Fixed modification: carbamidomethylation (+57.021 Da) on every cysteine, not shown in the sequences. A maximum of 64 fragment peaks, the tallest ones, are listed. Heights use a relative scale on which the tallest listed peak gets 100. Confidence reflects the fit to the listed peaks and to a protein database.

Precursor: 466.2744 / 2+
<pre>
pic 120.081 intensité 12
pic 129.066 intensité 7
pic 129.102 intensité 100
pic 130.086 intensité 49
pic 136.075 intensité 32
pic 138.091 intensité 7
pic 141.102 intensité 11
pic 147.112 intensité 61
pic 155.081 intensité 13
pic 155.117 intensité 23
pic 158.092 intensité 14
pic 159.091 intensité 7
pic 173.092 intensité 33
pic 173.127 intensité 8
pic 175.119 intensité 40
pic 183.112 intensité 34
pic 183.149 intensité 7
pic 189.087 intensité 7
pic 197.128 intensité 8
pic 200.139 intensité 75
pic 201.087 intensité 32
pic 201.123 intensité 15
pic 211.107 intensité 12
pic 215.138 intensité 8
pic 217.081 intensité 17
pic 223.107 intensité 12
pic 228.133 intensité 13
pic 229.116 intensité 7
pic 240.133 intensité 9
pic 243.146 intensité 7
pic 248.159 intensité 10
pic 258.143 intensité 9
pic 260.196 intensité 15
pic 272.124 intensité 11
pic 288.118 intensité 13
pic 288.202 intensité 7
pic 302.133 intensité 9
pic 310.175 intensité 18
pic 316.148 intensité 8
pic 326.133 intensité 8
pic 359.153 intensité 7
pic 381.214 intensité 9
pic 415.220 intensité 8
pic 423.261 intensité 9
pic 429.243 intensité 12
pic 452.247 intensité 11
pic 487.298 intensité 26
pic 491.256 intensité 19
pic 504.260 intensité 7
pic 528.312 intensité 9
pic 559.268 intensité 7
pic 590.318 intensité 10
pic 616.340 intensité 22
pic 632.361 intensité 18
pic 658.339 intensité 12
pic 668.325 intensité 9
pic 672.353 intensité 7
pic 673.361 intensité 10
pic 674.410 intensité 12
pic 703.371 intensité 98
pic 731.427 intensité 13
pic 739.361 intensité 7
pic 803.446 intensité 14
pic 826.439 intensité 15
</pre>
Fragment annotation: 147.112 is y1, 260.196 is y2, 674.410 is y6, 803.446 is y7, 258.143 is b2, 559.268 is b5, 672.353 is b6, 129.102 is y1-H2O, 130.086 is y1-NH3, 240.133 is b2-H2O
Sequence: KEVSDLIK
Confidence in the match: high
PTMs: none
Chemical formula: C41H74N10O14
Calculated monoisotopic mass: 930.5386 Da
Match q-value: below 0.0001

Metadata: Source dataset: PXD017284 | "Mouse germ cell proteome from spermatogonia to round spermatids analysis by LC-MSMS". The sample was taken from Mus musculus. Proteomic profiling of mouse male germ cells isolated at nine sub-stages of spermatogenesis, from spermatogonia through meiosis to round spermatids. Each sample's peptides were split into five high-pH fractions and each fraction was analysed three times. Sample details: material: male germ cells; fraction: fraction 1. Digestion of the proteins employed trypsin. Precursors were fragmented using HCD; instrument: Q Exactive HF.